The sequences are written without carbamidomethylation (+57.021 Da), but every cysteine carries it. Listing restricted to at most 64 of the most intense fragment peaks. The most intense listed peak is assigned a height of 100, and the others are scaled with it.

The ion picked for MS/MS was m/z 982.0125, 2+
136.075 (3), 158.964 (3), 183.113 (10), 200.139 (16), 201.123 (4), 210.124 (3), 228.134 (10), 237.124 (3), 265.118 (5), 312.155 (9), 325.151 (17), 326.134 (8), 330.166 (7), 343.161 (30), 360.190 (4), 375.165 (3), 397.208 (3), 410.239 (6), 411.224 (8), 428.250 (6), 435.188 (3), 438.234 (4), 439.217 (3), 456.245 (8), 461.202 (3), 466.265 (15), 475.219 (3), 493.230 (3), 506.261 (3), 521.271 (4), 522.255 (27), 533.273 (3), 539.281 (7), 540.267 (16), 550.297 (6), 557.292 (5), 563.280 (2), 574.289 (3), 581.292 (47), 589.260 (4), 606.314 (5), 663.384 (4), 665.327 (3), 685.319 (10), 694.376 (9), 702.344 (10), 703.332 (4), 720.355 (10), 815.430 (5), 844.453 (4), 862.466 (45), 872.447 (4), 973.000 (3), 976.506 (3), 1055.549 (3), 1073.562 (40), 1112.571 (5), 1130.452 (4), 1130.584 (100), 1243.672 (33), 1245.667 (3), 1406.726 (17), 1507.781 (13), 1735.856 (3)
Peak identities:
136.075  imm. Y
200.139  a2+
210.124  b2-H2O+
228.134  b2+
237.124  internal TY-CO
265.118  internal TY
312.155  internal DIT-H2O
325.151  b3-H2O+
326.134  b3-NH3+
330.166  internal DIT
343.161  b3+
397.208  internal PAIN(deam)
428.250  a4+
435.188  internal N(deam)GYV
438.234  b4-H2O+
439.217  b4-NH3+
456.245  b4+
466.265  y4+
493.230  internal DITY
539.281  b5-H2O+
540.267  b5-NH3+
557.292  b5+
581.292  y5+
694.376  y6+
702.344  b6-H2O+
703.332  b6-NH3+
720.355  b6+
815.430  b7-H2O+
862.466  y8+
872.447  b8-H2O+
973.000  p-H2O++
976.506  y9+
1073.562  y10+
1130.584  y11+
1243.672  y12+
1406.726  y13+
1507.781  y14+
Leading candidate: QVDITYIGPNPAIN(deam)GYVK
Certainty: 99%
Mods: deamidation on N14
Elemental formula: C90H139N21O28
Error: +0.3 ppm
Cleavages seen: 12 of 17
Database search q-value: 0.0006
From protein: ABC uptake transporter, substrate-binding protein (NVIE_024150, A0A060HND3)
Taxon: Nitrososphaera viennensis

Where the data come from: The sample comes from Nitrososphaera viennensis EN76. Recorded for this sample: strain: EN76; material: membrane fraction; medium: freshwater medium with ammonium chloride and pyruvate; setting: continuous bioreactor culture; extract: n-dodecyl-beta-D-maltoside solubilised membrane proteins, gel bands. The peptides result from digestion with trypsin. Acquisition was done on Q Exactive HF. Multiply charged fragments may be listed at their singly charged m/z, since the data were charge-deconvoluted.